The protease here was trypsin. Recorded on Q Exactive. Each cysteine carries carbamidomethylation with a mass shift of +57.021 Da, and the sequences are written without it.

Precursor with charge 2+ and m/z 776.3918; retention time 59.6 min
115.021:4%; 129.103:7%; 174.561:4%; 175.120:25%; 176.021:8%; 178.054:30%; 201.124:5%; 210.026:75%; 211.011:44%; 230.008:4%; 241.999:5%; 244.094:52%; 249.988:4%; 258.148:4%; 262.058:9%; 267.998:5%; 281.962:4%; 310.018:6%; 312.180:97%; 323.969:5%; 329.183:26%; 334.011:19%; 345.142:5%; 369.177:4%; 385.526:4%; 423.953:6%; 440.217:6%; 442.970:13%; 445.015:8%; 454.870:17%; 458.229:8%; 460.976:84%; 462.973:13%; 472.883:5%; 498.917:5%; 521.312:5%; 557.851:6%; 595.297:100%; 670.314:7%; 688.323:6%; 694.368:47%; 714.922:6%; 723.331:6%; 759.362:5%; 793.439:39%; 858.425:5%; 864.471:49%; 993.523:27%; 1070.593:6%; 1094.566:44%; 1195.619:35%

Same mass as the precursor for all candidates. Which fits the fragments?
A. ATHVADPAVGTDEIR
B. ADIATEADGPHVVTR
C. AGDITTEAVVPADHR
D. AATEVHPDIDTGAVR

Selected: C, AGDITTEAVVPADHR. b and y ion matches: 1 for A, 1 for B, 14 for C and 1 for D.

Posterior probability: 0.99
Peak labels: [(175.120, "y1"), (244.094, "b3"), (312.180, "y2"), (440.217, "b5-H2O"), (458.229, "b5"), (595.297, "y5"), (670.314, "b7-H2O"), (688.323, "b7"), (694.368, "y6"), (759.362, "b8"), (793.439, "y7"), (858.425, "b9"), (864.471, "y8"), (993.523, "y9"), (1094.566, "y10"), (1195.619, "y11")]